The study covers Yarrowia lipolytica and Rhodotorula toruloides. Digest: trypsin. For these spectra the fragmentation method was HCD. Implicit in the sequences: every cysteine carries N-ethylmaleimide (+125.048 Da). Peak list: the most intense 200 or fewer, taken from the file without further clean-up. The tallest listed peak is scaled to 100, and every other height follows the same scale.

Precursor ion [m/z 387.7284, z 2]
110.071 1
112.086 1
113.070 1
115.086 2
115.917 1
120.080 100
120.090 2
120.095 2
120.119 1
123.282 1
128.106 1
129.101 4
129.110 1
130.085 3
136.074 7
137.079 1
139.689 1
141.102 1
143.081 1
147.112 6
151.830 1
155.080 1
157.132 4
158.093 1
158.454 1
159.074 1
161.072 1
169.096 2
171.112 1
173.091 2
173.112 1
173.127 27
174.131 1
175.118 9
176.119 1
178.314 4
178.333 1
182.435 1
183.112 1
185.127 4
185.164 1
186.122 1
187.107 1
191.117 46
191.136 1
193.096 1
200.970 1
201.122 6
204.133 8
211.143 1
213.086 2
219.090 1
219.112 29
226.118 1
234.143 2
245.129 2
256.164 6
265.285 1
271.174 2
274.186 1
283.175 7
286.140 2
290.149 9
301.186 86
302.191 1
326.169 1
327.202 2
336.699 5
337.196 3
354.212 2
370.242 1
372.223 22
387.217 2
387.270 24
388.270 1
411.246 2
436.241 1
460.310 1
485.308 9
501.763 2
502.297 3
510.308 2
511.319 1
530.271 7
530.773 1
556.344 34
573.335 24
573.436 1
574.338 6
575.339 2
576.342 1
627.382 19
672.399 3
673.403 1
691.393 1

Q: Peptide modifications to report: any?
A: The answer is no.

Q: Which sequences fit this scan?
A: FAALAPGK - confident, 99%

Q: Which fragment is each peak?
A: imm F = 120.080 | y3 = 301.186 | a2 = 191.117 | y6 = 556.344 | b2 = 219.112 | y4 = 372.223 | y7 = 627.382 | b3 = 290.149 | y5 = 485.308 | y2 = 204.133 | y3-H2O = 283.175 | y1 = 147.112 | int. AAL = 256.164 | y1-H2O = 129.101 | int. AL-CO = 157.132 | int. AL = 185.127 | y1-NH3 = 130.085 | y4-H2O = 354.212 | int. AP = 169.096 | int. AA-CO = 115.086 | int. AALA = 327.202 | int. APG = 226.118 | int. AA = 143.081 | y2-NH3 = 187.107 | int. AP-CO = 141.102 | y2-H2O = 186.122 | int. PG = 155.080 | y3+i = 302.191

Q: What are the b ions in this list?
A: b2 and b3.